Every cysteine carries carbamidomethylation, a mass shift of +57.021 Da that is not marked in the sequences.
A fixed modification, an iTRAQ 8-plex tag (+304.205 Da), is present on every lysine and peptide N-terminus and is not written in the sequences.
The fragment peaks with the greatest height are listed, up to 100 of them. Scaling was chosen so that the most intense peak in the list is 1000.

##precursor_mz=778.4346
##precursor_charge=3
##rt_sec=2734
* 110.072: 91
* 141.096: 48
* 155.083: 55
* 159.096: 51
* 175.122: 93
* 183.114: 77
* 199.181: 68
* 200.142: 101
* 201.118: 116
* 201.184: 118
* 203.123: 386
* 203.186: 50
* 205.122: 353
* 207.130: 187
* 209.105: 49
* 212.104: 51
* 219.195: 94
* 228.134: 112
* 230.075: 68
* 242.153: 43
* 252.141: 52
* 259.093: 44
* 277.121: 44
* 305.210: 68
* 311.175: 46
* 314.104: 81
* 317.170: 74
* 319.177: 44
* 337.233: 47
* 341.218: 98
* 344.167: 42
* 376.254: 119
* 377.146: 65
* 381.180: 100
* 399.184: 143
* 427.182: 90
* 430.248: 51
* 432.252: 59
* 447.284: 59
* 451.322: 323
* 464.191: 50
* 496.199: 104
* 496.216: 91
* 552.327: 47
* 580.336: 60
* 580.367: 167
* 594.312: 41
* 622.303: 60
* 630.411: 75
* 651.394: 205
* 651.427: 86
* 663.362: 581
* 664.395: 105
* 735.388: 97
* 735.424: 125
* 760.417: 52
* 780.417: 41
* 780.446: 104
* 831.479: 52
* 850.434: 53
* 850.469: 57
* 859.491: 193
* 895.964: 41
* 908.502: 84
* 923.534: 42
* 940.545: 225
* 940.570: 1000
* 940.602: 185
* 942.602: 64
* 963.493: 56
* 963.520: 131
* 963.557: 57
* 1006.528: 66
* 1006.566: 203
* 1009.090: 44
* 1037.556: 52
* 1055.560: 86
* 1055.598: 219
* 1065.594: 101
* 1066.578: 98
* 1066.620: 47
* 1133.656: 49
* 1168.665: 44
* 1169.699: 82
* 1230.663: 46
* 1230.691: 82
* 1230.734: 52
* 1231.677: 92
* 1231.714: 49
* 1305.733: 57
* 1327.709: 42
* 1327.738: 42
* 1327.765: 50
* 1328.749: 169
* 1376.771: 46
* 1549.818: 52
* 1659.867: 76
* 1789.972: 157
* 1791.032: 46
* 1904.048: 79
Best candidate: AATDPVFPPGIIDVYGIQR (prob. 0.99)
Modified residues: only the fixed ones; Theoretical neutral mass: 2332.2734 Da; Precursor error: +3.7 ppm; Explained intensity: 17%; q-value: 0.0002
Labelled peaks:
y(1)	175.12
y(6)	735.42
y(7)	850.43
y(8)	963.52
y(11)	1230.69
y(12)	1327.74
b(1)	376.25
b(2)	447.28
b(4)	663.36
b(5)	760.42
b(6)	859.49
b(7)	1006.57

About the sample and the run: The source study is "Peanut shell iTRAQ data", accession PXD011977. Taxon: Arachis hypogaea. Recorded for this sample: run type: fraction series; material: shell; extract: high-pH reversed-phase peptide fraction; itraq channels: mixed treatment conditions. Protease for the digest: trypsin. Instrument: TripleTOF 5600.